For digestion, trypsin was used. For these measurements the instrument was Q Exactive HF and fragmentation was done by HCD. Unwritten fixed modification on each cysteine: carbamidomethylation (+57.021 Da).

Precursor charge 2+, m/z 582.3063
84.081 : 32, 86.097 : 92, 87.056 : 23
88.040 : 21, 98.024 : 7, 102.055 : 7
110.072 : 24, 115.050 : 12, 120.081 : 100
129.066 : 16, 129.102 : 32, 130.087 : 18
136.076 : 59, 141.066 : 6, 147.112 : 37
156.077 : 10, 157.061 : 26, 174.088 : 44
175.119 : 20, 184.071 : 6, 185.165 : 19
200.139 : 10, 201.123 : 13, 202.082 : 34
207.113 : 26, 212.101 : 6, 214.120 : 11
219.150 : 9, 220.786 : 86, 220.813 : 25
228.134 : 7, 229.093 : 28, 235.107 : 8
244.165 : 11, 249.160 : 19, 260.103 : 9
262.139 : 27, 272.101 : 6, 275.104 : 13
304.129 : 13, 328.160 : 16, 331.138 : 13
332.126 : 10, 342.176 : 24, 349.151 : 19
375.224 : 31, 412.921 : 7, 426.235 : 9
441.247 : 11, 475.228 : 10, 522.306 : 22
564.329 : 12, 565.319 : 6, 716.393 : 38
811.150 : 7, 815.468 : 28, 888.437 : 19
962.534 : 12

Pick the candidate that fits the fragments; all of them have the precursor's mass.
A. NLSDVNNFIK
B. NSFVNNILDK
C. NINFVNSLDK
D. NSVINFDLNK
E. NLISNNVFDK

Candidate B: NSFVNNILDK.

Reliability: 99%
Explained peaks: y1 (147.11), y2 (262.14), y3 (375.22), y6 (716.39), y7 (815.47), y8 (962.53), b2 (202.08), b3 (349.15), y1-H2O (129.10), y1-NH3 (130.09), b2-H2O (184.07), b3-H2O (331.14), b3-NH3 (332.13), a1 (87.06), a2 (174.09), internal NI-CO (200.14), internal SF-CO (207.11), internal VN (214.12), internal NI (228.13), internal NN (229.09), internal SF (235.11), internal VNN (328.16), internal NNI (342.18), internal VNNI (441.25), internal FVNN (475.23), imm(K-NH3) (84.08), imm(L/I) (86.10), imm(D) (88.04), imm(F) (120.08)